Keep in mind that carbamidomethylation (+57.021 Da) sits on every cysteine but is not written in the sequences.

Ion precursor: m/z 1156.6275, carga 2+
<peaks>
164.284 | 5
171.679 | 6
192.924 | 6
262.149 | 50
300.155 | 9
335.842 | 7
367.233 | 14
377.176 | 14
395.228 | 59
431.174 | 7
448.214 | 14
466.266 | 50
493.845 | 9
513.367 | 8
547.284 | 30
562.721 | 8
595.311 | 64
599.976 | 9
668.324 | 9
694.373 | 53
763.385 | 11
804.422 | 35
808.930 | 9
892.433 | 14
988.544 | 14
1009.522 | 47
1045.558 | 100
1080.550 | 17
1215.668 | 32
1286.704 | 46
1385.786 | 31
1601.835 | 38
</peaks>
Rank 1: QAIVAEVSEVAK(ac)GALSAVVADSR, probability 90%
Error: +0.9 ppm | Share of listed intensity explained: 85% | Bond coverage: 11 of 22 | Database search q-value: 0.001 | Residues the ladder does not order: Q1-V7, S8-E9, A14-L15, S16-V18, S22-R23
Annotated peaks:
  262.15 y(2)
  300.16 internal-VAE
  377.18 y(3)
  395.23 b(4)-NH3
  448.21 y(4)
  466.27 b(5)-NH3
  547.28 y(5)
  595.31 b(6)-NH3
  694.37 b(7)-NH3
  804.42 y(8)
  988.54 y(10)
  1009.52 b(10)-NH3
  1045.56 y(11)
  1080.55 b(11)-NH3
  1215.67 y(12)
  1286.70 y(13)
  1385.79 y(14)
  1601.84 y(16)

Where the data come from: Sample conditions: method: data-dependent acquisition. The protease used was trypsin. Fragmentation mode: HCD.